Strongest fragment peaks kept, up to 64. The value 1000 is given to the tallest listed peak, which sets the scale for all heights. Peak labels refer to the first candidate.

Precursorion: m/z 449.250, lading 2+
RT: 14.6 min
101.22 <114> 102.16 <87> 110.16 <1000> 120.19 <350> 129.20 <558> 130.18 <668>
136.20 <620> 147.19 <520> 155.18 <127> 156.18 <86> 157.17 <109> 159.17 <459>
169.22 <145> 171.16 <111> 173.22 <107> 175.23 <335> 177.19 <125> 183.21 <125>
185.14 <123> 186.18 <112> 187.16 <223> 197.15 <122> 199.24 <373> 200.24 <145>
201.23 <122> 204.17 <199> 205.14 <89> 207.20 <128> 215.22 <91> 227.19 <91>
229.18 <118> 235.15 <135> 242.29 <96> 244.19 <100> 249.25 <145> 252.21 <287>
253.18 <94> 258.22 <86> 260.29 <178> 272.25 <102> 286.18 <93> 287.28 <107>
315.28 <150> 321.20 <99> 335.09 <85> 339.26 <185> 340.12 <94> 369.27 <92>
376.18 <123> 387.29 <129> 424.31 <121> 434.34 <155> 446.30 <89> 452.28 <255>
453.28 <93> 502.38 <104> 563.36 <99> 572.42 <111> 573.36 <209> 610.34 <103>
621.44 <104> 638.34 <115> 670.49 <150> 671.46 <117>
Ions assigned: 147.19 = y1 +K | 260.29 = y2 +L | 446.30 = y3 +W | 252.21 = b2 +HN | 339.26 = b3 +S | 452.28 = b4 +L | 638.34 = b5 +W | 129.20 = y1-H2O | 130.18 = y1-NH3 | 242.29 = y2-H2O | 235.15 = b2-NH3 | 321.20 = b3-H2O | 434.34 = b4-H2O | 159.17 = imm(W) | 453.28 = b4 M+1
Best hit: HNSLWLK - 95%
PTMs: none
Calculated mass: 896.4868 Da
Intensity explained: 33%
Source protein: Enoyl-CoA delta isomerase 1, mitochondrial (LOC552000, A0A7M7R9Y8)
Protein positions: 239-245
Taxon: Apis mellifera
Neutral mass: 896.485 Da
Order taken from the database: H1-N2

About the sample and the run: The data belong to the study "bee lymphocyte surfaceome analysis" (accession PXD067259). The material is from Apis mellifera. Sample conditions: material: hemocytes; extract: cell-surface tryptic shaving peptides. The protease used was trypsin. Instrument and fragmentation method: Orbitrap Exploris 240, HCD. MS2 resolution: low (0.5 m/z tolerance).